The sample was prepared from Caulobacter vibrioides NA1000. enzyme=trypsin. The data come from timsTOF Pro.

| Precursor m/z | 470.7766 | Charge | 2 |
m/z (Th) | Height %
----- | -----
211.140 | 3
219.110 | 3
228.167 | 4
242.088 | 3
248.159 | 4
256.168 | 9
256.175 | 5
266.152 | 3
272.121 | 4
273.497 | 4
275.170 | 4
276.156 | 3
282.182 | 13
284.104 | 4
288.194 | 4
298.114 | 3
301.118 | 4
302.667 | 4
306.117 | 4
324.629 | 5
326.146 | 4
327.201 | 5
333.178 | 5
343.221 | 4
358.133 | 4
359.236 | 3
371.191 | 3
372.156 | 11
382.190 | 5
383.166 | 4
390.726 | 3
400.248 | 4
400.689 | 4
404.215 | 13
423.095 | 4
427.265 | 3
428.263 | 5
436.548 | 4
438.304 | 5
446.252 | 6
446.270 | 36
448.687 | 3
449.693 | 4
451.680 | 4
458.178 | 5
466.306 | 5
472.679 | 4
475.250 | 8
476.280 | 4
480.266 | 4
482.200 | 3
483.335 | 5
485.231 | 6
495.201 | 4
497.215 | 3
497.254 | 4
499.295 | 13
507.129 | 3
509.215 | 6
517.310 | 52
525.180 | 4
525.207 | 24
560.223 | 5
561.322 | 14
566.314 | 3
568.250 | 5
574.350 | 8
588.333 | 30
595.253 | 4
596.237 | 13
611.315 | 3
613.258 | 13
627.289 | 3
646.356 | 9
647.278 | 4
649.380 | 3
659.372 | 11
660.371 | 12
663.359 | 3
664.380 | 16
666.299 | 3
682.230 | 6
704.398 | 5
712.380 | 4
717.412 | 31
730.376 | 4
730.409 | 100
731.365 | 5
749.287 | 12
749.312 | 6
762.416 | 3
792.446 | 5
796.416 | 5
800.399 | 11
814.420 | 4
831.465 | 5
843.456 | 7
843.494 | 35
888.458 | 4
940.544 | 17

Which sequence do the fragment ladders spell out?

Precursor m/z 470.7766, charge 2+, neutral mass 939.539 Da.

We read the y series from the C-terminus, starting from water plus a proton (19.018):
y2 276.156: +257.138 = maybe E + K, or R + T; order not shown
y3 333.178: +57.022 = G
y4 404.215: +71.037 = A
y5 475.250: +71.035 = A
y6 588.333: +113.083 = L/I
y7 659.372: +71.039 = A
y8 730.409: +71.037 = A
y9 843.494: +113.085 = L/I
Remainder from the last y ion to MH+: 97.05 = P

b ladder as read from the N-terminus, with a proton (1.007) as the base:
b? 282.182: +281.175 = a gap that this step does not resolve
b? 466.306: +184.124 = maybe A + L/I; order not shown

The steps fix PLAALAAG{257.138}, where a mass stands for residues that they leave open. Read L as L or I.

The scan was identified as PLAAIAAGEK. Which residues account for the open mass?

257.138 = EK (calculated 257.138)
Calculated mass 939.539 Da; observed 939.539 Da.

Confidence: 0.99
Annotated peaks:
ion	m/z
internal LAA	256.168
y2	276.156
b3	282.182
internal AAIA	327.201
y3	333.178
y4	404.215
b5	466.306
y5	475.250
y6	588.333
y7	659.372
y8	730.409
y9	843.494
p	940.544